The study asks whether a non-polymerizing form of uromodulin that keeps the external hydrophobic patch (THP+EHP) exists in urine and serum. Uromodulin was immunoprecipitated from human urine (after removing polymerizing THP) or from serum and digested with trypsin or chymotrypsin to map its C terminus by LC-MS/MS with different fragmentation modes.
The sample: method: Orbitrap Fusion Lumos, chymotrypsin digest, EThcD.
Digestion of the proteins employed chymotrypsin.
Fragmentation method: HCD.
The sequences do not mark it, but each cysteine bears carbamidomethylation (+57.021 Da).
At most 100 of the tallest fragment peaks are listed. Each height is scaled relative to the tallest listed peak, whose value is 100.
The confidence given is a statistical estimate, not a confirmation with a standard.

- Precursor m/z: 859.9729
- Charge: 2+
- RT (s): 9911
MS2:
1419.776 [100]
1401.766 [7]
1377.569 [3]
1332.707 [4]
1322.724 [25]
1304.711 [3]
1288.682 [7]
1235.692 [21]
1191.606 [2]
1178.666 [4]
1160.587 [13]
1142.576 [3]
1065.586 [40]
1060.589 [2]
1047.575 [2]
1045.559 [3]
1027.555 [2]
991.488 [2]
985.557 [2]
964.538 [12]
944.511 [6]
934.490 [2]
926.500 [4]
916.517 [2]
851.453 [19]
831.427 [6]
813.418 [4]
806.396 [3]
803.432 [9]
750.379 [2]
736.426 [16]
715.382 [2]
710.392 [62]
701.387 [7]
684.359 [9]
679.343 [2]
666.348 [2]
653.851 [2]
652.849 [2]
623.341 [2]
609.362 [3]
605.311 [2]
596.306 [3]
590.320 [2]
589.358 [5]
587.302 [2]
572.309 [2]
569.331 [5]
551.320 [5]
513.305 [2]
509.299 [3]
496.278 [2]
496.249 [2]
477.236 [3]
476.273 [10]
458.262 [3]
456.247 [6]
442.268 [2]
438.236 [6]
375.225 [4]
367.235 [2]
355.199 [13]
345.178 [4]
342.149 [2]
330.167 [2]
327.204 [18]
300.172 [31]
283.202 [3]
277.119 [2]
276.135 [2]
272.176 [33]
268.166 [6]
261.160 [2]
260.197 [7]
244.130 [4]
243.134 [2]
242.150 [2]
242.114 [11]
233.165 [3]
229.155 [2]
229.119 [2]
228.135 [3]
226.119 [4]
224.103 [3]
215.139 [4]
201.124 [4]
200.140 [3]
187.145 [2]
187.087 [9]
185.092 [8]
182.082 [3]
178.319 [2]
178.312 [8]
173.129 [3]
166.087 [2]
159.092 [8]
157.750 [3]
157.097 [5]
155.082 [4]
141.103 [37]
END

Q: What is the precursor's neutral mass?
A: 1717.931 Da, which is the difference m/z − 1.00728 multiplied by 2.

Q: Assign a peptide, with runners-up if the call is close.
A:
- IWPSGITIDFLTDKL (almost certain, 99%)

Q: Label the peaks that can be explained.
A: {"157.097": "int. PS-CO", "159.092": "imm W", "185.092": "int. PS", "187.145": "int. IT-CO", "201.124": "int. ID-CO", "215.139": "int. IT", "224.103": "int. PSG-H2O", "229.119": "int. ID", "233.165": "int. FL-CO", "242.114": "int. PSG", "244.130": "int. DK", "260.197": "y2", "261.160": "int. FL", "272.176": "a2", "300.172": "b2", "330.167": "int. TID", "345.178": "int. TDK", "355.199": "int. PSGI", "375.225": "y3", "456.247": "int. PSGIT", "458.262": "y4-H2O", "476.273": "y4", "477.236": "int. TIDF", "569.331": "int. PSGITI", "589.358": "y5", "701.387": "y13-H2O++", "710.392": "y13++", "736.426": "y6", "803.432": "y14++", "851.453": "y7", "964.538": "y8", "1047.575": "y9-H2O", "1065.586": "y9", "1178.666": "y10", "1235.692": "y11", "1304.711": "y12-H2O", "1322.724": "y12", "1401.766": "y13-H2O", "1419.776": "y13"}

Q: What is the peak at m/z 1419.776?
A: Peak m/z 1419.776 -> y13: the last 13 residues (PSGITIDFLTDKL), charge 1+.

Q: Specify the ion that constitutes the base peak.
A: At m/z 1419.776: y13, corresponding to the last 13 residues (PSGITIDFLTDKL), charge 1+.